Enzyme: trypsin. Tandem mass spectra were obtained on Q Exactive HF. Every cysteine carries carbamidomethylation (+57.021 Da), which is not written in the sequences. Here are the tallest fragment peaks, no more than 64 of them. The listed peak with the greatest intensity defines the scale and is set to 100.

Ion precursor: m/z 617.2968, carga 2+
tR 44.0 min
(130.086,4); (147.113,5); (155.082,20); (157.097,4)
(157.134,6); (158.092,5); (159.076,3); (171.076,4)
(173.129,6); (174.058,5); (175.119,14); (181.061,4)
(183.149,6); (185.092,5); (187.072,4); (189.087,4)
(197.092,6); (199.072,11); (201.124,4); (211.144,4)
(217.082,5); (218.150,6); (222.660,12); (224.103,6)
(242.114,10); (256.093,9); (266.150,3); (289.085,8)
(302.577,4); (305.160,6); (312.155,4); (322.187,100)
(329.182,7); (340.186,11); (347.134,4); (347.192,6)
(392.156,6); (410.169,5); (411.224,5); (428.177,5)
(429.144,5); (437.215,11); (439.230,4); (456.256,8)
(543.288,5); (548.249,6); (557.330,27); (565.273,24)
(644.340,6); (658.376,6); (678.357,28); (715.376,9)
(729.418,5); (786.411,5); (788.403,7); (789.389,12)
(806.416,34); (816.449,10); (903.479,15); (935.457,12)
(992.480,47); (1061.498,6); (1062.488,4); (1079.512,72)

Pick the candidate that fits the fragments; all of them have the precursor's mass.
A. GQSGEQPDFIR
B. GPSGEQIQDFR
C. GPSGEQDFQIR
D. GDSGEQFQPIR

B. In terms of matched b and y ions, the counts are 1 for A, 12 for B, 9 for C and 1 for D.

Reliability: 0.99
Identified fragments:
ion	m/z
y1	175.119
y2	322.187
y3	437.215
y4	565.273
y5	678.357
y6	806.416
y7	935.457
y8	992.480
y9	1079.512
b2	155.082
b3	242.114
b5	428.177
y1-NH3	158.092
y2-NH3	305.160
y4-NH3	548.249
y6-H2O	788.403
y6-NH3	789.389
y9-H2O	1061.498
y9-NH3	1062.488
b3-H2O	224.103
b5-H2O	410.169
int(PS-CO)	157.097
int(GE-CO)	159.076
int(PS)	185.092
int(GE)	187.072
Looks chimeric with: ESLSSATPIEAK (2+), giving y1 147.113, b2 217.082, y2 218.150, y3 347.192, y5 557.330, y6 658.376, y7 729.418, y8 816.449, y9 903.479